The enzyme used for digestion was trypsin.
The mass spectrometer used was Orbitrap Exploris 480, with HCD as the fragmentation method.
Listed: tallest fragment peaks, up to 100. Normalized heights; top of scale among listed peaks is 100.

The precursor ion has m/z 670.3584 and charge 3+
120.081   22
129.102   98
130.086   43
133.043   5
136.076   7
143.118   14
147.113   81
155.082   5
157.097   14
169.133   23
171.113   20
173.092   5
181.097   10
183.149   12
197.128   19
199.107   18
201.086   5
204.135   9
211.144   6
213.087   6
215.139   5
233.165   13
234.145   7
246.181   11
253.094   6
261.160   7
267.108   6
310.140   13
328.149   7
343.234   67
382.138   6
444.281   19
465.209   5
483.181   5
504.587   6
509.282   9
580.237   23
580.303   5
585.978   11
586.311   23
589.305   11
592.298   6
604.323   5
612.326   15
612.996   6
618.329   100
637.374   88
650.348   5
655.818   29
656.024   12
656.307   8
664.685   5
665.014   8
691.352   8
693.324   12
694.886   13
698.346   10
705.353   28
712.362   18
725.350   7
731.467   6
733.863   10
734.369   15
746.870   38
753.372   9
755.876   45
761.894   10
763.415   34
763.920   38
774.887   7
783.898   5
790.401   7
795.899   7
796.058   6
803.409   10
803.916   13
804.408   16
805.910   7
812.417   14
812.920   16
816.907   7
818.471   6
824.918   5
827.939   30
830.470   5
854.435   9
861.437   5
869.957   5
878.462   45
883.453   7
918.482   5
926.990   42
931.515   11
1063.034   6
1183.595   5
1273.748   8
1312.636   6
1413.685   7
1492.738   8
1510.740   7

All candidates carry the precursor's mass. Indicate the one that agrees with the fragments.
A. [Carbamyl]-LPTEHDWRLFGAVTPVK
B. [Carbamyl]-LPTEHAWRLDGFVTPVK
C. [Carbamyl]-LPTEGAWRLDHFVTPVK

[Carbamyl]-LPTEHDWRLFGAVTPVK, candidate A. How many b and y ions match? 15 for A, 11 for B and 10 for C.

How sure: 0.90
Marked peaks:
147.113 y1 +K
246.181 y2 +V
343.234 y3 +P
444.281 y4 +T
818.471 y8
1273.748 y11 +WRL
637.374 y11^2
694.886 y12^2 +D
763.415 y13^2 +H
827.939 y14^2 +E
878.462 y15^2 +T
585.978 y15^3
926.990 y16^2 +P
618.329 y16^3
157.097 b1 +[Carbamyl]-L
698.346 b11^2
733.863 b12^2 +A
130.086 y1-NH3
918.482 y16-NH3^2
725.350 b12-NH3^2
774.887 b13-NH3^2
824.918 b14-H2O^2
129.102 a1
664.685 prec-NH3^3
143.118 int(AV-CO)
169.133 int(PV-CO)
171.113 int(AV)
181.097 int(PT-H2O)
197.128 int(PV)
199.107 int(PT)
233.165 int(LF-CO)
253.094 int(HD)
261.160 int(LF)
267.108 int(EH)
310.140 int(PTE-H2O)
328.149 int(PTE)
382.138 int(EHD)
465.209 int(PTEH)
483.181 int(TEHD)
580.237 int(PTEHD)
120.081 immonium F
665.014 prec-NH3^3 13C
734.369 b12^2 13C
763.920 y13^2 13C